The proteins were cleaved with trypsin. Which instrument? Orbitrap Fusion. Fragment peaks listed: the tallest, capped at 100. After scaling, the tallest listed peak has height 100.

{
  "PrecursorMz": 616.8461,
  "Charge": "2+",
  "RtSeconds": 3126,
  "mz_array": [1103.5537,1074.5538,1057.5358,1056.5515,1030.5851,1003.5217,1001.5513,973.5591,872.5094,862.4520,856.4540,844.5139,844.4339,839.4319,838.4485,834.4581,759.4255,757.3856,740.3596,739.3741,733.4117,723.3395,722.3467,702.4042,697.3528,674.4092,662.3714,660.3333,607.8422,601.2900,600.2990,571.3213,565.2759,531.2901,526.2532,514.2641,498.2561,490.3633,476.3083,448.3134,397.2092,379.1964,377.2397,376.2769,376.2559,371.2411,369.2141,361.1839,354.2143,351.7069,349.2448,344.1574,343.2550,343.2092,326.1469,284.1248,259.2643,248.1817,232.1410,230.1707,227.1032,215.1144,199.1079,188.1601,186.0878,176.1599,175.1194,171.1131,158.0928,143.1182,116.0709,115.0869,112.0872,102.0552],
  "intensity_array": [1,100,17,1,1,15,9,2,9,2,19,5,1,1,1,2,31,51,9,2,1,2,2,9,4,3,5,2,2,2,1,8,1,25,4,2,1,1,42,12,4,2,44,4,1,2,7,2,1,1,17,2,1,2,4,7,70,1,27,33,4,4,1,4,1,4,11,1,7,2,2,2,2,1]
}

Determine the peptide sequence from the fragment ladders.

The precursor m/z of 616.8461 at charge 2+ translates to a neutral mass of 1231.678 Da.

For the y series, read from the C-terminus and start from water plus a proton (19.018):
y1 175.1194: +156.1016 = R
y2 232.1410: +57.0216 = G
y3 361.1839: +129.0429 = E
y5 531.2901: +170.1062 = possibly A + V, or G + L/I (order not shown)
y6 660.3333: +129.0432 = E
y7 757.3856: +97.0523 = P
y8 856.4540: +99.0684 = V
Delta (MH+ - last y): 376.23 = F with the terminal +229.16

b ladder as read from the N-terminus, with a proton (1.007) as the base:
b1 377.2397: +376.2324 = F with the terminal +229.16
b2 476.3083: +99.0686 = V
b4 702.4042: +226.0959 = possibly E + P (order not shown)
b5 759.4255: +57.0213 = G
b6 872.5094: +113.0839 = L/I
b7 1001.5513: +129.0419 = E
Between the last b ion and the whole peptide (MH+ - H2O): 213.12 = possibly G + R, or N + V (order not shown)

Match: (+229.16)-FVPEGIEGR, calculated mass 1231.676 Da. The steps do not tell L from I, so the letters chosen there are not shown by the ladders.

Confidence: confident
Explained peaks: {"102.0552": "imm. E", "112.0872": "imm. R-NH3", "143.1182": "int(GI-CO)", "158.0928": "y1-NH3", "171.1131": "int(GI)", "175.1194": "y1", "199.1079": "int(PE-CO)", "215.1144": "y2-NH3", "227.1032": "int(PE)", "230.1707": "whole tag", "232.1410": "y2", "284.1248": "int(PEG)", "344.1574": "y3-NH3", "349.2448": "a1", "361.1839": "y3", "377.2397": "b1", "379.1964": "y7^2+", "397.2092": "int(PEGI)", "448.3134": "a2", "476.3083": "b2", "514.2641": "y5-NH3", "526.2532": "int(PEGIE)", "531.2901": "y5", "607.8422": "precursor-H2O^2+", "660.3333": "y6", "674.4092": "a4", "702.4042": "b4", "739.3741": "y7-H2O", "740.3596": "y7-NH3", "757.3856": "y7", "759.4255": "b5", "838.4485": "y8-H2O", "839.4319": "y8-NH3", "844.5139": "a6", "856.4540": "y8", "872.5094": "b6", "973.5591": "a7", "1001.5513": "b7"}